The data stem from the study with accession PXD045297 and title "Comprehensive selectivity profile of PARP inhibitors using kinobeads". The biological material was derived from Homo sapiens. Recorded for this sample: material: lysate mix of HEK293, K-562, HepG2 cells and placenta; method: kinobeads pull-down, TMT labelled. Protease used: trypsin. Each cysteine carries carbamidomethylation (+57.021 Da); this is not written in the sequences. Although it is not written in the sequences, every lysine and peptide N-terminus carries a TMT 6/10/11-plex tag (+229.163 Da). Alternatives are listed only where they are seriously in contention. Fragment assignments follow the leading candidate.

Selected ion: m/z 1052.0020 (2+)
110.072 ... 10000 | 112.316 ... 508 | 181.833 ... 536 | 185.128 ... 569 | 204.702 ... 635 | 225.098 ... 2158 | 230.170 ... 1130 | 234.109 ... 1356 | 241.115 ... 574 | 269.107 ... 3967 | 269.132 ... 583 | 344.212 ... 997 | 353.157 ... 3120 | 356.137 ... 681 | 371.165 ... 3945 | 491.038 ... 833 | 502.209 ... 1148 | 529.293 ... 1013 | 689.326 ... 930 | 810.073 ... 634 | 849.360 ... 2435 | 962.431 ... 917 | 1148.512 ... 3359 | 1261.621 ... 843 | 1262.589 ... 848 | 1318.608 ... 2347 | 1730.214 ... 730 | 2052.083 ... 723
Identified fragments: 110.072 (imm H) | 185.128 (int(IA)) | 225.098 (int(HS)) | 230.170 (whole tag) | 234.109 (y(2)) | 269.107 (int(MH)) | 344.212 (b(1)) | 353.157 (y(3)-H2O) | 356.137 (int(MHS)) | 371.165 (y(3)) | 502.209 (y(4)) | 529.293 (b(3)) | 689.326 (b(4)) | 849.360 (b(5)) | 962.431 (b(6)) | 1148.512 (b(8)) | 1318.608 (b(10))
Proposed peptide: NGQCCIADLGLAVMHSQ, confident
Mods: only the fixed ones | Theoretical neutral mass: 2101.9910 Da | Precursor error: -0.7 ppm | Intensity explained: 84% | Bond coverage: 10 of 16 | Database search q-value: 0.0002 | Protein match: Activin receptor type-1 (ACVR1, Q04771) | Protein positions: 347-363 | Protein's organism: Homo sapiens | Order taken from the database: G2-Q3, A7-D8, L9-G10, L11-V13, S16-Q17